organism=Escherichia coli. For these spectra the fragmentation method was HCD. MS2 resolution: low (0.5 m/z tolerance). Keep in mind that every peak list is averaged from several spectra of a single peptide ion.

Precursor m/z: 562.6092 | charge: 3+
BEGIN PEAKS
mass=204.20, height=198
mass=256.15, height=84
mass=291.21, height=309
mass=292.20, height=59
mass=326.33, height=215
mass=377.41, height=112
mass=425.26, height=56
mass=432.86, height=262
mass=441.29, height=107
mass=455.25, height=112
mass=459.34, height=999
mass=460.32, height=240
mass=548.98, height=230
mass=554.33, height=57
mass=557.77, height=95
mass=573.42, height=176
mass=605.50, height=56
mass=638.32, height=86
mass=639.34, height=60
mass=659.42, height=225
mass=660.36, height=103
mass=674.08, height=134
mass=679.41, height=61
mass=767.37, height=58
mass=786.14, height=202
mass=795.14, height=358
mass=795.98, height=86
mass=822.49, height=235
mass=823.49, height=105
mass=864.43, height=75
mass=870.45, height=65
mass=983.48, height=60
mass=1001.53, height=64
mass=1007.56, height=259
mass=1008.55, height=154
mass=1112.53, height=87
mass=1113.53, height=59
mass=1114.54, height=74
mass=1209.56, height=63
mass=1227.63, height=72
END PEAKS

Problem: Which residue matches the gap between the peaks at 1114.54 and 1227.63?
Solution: A gap of 113.09 fits leucine or isoleucine (L/I), residue mass 113.08.

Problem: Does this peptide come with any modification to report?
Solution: No modification to report.

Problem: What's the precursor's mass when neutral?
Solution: First m/z − 1.00728, then × 3: 1684.806 Da.

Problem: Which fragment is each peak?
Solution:
ion	m/z
y2+	204.20
y3+	291.21
y5+	459.34
y7+	659.42
y8+	822.49
y10+	1007.56
y13++	674.08
y15++	795.14
b4+	455.25
b6+	679.41
b8+	864.43
b8++	432.86
b10+	1114.54
b10++	557.77
b11+	1227.63
y5-H2O+	441.29
y6-H2O+	554.33
y15-H2O++	786.14
b10-H2O++	548.98
b11-H2O+	1209.56
b11-H2O++	605.50
y5+ 13C	460.32
y7+ 13C	660.36
y8+ 13C	823.49
y10+ 13C	1008.55

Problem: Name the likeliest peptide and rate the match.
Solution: PELDSHGQYSLPASGK
How sure: 99%

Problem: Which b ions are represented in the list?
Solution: b4, b6, b8, b10 and b11.

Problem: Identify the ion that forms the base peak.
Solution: m/z 459.34 is identified as y5+, representing the last 5 residues (PASGK), charge 1+.

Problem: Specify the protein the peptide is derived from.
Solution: Inhibitor of g-type lysozyme (pliG, P76002), residues 91 to 106.

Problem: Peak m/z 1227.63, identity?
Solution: The peak at m/z 1227.63 is b11+: the first 11 residues (PELDSHGQYSL), charge 1+.